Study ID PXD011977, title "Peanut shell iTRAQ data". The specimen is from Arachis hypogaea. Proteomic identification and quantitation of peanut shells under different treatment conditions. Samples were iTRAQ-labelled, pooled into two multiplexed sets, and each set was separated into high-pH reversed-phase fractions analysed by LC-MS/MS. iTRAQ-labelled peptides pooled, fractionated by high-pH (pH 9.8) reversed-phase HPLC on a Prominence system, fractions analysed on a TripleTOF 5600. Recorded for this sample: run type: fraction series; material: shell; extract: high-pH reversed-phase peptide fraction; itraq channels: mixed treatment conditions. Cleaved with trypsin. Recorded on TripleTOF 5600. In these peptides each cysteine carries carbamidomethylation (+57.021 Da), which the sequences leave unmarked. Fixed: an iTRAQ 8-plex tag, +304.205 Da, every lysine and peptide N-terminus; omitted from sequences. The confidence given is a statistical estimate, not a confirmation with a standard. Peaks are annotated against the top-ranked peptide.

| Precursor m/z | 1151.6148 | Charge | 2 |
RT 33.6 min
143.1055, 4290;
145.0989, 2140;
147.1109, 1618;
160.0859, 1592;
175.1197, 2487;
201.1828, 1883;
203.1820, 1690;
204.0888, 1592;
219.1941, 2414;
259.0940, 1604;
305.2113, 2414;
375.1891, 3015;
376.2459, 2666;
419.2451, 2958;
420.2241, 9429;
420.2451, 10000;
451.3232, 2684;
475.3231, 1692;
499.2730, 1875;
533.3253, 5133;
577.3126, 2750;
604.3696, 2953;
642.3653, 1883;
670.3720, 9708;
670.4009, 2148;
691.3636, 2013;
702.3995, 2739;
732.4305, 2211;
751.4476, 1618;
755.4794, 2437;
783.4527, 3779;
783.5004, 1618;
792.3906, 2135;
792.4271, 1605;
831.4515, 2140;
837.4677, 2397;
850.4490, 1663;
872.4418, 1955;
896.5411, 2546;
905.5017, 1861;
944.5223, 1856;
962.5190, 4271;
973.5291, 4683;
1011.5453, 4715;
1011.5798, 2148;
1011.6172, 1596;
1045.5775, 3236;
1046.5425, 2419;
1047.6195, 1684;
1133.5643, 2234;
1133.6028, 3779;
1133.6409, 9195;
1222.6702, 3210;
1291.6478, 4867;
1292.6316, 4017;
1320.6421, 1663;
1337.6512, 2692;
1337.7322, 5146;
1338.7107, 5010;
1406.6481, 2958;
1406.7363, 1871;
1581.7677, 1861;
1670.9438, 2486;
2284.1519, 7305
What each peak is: y1 (175.1197) | y6 (702.3995) | y8 (944.5223) | y9 (1045.5775) | y11 (1291.6478) | y12 (1406.6481) | b1 (420.2451) | b2 (533.3253) | b3 (670.3720) | b4 (783.4527) | b5 (896.5411) | b6 (1011.5798) | b12++ (850.4490) | a4 (755.4794) | cleaved tag (305.2113)
First choice: DIHIIDMDTIEVSNLNR - almost certain, 99%
Modifications: only the fixed ones; Formula: C91[13C]7H164N27[15N]O33S; Calculated monoisotopic mass: 2301.1942 Da; Mass error: +9.1 ppm; Share of listed intensity explained: 29%; Measured neutral mass: 2301.215 Da